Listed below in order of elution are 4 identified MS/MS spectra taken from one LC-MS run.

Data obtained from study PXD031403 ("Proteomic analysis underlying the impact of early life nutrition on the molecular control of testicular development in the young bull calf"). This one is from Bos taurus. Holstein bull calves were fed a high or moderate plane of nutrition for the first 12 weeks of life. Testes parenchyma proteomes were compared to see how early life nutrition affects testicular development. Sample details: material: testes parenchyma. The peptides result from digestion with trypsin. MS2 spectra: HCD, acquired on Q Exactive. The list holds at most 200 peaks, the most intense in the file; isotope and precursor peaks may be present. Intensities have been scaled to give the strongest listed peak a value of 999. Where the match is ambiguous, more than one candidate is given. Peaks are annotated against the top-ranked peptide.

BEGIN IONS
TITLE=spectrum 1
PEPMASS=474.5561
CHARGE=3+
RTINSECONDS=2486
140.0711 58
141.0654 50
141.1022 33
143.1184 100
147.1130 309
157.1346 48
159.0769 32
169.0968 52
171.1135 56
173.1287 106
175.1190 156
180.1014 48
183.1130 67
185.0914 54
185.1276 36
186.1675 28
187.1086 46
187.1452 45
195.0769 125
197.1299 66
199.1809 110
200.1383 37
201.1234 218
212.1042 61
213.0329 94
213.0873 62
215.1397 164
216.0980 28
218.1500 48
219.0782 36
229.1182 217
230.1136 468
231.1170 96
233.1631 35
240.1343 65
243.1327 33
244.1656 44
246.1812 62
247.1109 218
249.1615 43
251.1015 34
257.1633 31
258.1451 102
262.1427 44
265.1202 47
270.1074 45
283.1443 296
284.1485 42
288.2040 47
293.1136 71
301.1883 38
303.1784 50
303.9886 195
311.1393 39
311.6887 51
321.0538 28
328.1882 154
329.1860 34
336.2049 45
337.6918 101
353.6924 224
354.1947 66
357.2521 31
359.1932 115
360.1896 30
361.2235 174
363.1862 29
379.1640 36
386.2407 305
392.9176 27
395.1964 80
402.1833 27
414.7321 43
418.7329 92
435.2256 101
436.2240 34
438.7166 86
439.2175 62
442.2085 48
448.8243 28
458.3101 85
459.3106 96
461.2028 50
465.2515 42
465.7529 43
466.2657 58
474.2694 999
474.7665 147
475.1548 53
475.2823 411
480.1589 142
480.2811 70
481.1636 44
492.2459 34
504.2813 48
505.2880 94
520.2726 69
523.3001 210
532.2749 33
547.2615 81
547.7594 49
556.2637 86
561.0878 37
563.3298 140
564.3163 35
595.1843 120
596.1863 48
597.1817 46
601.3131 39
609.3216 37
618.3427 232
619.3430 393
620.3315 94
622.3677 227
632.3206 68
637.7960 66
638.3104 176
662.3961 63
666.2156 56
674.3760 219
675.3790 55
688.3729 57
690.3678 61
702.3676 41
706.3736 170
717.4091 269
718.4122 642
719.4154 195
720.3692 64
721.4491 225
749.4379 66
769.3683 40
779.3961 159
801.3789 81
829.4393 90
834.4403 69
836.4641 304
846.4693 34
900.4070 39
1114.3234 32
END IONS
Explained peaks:
147.1130	y1 +K
262.1427	y2 +D
359.1932	y3 +P
180.1014	y3++
769.3683	y6 +HC[Carbamidomethyl]L
442.2085	y7++ +N
556.2637	y9++ +EV
637.7960	y10++ +Y
311.1393	b2 +FY
547.2615	y9-H2O++
283.1443	a2
284.1485	a2 isotope
547.7594	y9-H2O++ isotope
Suggested sequence: FYEVNHC[Carbamidomethyl]LPDK - strong, 90%
Calculated mass: 1420.6445 Da
Bonds covered: 7 of 10
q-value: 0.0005
Source protein: Piwi-like protein 2 (PIWIL2, A0AAA9TFZ3)
Precursor neutral mass: 1420.646 Da

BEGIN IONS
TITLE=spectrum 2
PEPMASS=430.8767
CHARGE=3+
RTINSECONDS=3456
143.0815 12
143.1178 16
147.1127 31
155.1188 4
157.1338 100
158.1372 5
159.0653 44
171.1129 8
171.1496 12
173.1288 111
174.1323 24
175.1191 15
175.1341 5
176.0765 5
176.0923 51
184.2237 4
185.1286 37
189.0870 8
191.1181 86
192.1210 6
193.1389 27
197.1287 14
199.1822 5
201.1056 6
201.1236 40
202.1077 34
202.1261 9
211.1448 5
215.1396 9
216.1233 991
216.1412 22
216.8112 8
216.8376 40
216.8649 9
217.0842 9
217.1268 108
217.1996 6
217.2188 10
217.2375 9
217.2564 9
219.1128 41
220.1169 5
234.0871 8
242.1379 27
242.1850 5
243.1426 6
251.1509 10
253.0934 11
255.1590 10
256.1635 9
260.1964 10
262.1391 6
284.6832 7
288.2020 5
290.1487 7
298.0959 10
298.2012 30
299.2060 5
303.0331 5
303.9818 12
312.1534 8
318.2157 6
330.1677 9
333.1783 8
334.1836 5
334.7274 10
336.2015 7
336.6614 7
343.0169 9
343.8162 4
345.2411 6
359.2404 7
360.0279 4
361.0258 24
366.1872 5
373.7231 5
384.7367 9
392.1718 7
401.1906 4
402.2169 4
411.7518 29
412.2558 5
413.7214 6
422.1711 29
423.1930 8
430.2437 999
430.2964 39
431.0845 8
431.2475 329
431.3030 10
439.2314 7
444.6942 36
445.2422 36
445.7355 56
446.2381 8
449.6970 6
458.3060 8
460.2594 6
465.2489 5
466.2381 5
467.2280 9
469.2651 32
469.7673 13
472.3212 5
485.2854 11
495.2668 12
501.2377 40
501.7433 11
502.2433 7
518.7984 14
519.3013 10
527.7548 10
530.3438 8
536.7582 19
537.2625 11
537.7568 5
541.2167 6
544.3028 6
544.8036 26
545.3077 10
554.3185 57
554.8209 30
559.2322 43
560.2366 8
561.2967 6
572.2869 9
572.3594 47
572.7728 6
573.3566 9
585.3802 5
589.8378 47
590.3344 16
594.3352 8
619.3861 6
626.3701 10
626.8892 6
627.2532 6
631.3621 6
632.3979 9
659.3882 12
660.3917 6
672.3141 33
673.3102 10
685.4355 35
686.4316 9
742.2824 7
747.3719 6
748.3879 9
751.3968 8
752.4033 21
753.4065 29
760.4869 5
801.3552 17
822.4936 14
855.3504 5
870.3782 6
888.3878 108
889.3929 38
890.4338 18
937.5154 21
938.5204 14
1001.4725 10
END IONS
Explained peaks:
175.1191	y1 +R
559.2322	b6
672.3141	b7 +I
801.3552	b8 +E
888.3878	b9 +S
541.2167	b6-H2O
870.3782	b9-H2O
560.2366	b6 isotope
889.3929	b9 isotope
Suggested sequence: ASPTSDIESVER - strong, 90%
Calculated mass: 1289.6099 Da
Bonds covered: 5 of 11
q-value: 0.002
Source protein: DDB1- and CUL4-associated factor 5 (DCAF5, A0A3Q1MY43)
Precursor neutral mass: 1289.608 Da
Probable second peptide in the scan: LAAVDHINAVIR [z=3] - b2 185.1286, b3 256.1635, y2 288.2020, y4 458.3060, y7 822.4936, y8 937.5154

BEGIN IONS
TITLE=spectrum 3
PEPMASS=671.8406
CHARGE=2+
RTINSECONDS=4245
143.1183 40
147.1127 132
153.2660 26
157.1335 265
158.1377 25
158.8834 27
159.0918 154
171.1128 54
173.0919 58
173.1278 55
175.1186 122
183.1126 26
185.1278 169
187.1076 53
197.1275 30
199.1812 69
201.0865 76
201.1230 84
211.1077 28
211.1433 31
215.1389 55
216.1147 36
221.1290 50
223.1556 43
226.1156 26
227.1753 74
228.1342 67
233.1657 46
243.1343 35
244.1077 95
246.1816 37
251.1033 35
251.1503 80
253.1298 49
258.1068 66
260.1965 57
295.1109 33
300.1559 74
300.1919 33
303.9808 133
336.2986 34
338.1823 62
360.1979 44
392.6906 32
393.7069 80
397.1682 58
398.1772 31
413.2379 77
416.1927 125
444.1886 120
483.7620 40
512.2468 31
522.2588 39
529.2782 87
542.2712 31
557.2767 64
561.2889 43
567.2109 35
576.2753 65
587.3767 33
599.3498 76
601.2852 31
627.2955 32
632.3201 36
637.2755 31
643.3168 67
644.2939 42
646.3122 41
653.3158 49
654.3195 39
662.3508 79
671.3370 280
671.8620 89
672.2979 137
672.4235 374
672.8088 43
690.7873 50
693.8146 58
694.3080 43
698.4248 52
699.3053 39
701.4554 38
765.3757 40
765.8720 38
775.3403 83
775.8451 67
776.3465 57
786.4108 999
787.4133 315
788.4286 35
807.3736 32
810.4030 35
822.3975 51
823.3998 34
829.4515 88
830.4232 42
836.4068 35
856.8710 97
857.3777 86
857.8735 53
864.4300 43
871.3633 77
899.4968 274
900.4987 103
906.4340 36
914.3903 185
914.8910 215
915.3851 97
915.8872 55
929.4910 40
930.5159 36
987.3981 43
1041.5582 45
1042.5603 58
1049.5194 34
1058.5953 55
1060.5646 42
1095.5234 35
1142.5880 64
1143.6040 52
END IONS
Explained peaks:
175.1186	y1 +R
360.1979	y3 +GQ
576.2753	y5 +SE
786.4108	y7 +PL
393.7069	y7++
899.4968	y8 +L
1142.5880	y10 +GW
201.0865	b2 +AE
258.1068	b3 +G
444.1886	b4 +W
557.2767	b5 +L
173.0919	a2
416.1927	a4
529.2782	a5
159.0918	imm. W
787.4133	y7 isotope
900.4987	y8 isotope
Suggested sequence: AEGWLPLSEGQR - very strong, 99%
Calculated mass: 1341.6677 Da
Bonds covered: 7 of 11
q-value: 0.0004
Source protein: Rabenosyn, RAB effector (RBSN, A0A3Q1M534)
Precursor neutral mass: 1341.667 Da

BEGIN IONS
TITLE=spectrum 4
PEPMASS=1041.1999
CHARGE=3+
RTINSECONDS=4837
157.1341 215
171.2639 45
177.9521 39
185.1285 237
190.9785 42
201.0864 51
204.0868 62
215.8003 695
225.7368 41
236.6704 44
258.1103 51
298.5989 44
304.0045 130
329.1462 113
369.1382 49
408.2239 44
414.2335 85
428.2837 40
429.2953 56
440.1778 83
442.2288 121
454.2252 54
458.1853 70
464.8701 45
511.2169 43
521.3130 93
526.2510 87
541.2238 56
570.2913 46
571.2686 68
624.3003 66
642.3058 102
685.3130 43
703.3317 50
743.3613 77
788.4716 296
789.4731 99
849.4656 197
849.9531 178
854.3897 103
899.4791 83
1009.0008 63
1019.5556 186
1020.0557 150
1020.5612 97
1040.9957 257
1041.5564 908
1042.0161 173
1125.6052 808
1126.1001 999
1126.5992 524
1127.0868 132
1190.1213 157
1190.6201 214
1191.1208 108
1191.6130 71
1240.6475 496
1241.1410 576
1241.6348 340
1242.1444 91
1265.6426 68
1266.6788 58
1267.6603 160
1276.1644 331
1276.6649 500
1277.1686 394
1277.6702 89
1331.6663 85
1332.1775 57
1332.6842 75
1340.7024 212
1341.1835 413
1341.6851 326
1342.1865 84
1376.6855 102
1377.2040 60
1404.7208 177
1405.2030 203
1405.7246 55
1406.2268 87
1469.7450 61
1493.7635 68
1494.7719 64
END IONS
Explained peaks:
408.2239	y3 +FNK
521.3130	y4 +L
788.4716	y7 +PGL
849.4656	y15++
1019.5556	y18++ +LQV
1125.6052	y20++ +PD
1190.1213	y21++ +E
1240.6475	y22++ +T
1276.1644	y23++ +A
1340.7024	y24++ +E
1404.7208	y26++ +GA
185.1285	b2 +AL
442.2288	b5 +EGA
571.2686	b6 +E
642.3058	b7 +A
743.3613	b8 +T
1267.6603	y23-NH3++
1331.6663	y24-H2O++
624.3003	b7-H2O
854.3897	b9-H2O
157.1341	a2
414.2335	a5
201.0864	int(AE)
258.1103	int(EGA)
329.1462	int(EAQ)
789.4731	y7 isotope
1020.0557	y18++ isotope
1020.5612	y18++ 2nd isotope
1126.1001	y20++ isotope
1126.5992	y20++ 2nd isotope
1190.6201	y21++ isotope
1191.1208	y21++ 2nd isotope
1191.6130	y21++ 3rd isotope
1241.1410	y22++ isotope
1241.6348	y22++ 2nd isotope
1242.1444	y22++ 3rd isotope
1276.6649	y23++ isotope
1277.1686	y23++ 2nd isotope
1277.6702	y23++ 3rd isotope
1332.1775	y24-H2O++ isotope
1332.6842	y24-H2O++ 2nd isotope
Suggested sequence: ALEGAEATEPDLQVPREEAQAQPGLLFNK - strong, 90%
Calculated mass: 3120.5728 Da
Bonds covered: 12 of 28
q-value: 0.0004
Source protein: Surfeit locus protein 6 (SURF6, Q0VCY3)
Precursor neutral mass: 3120.578 Da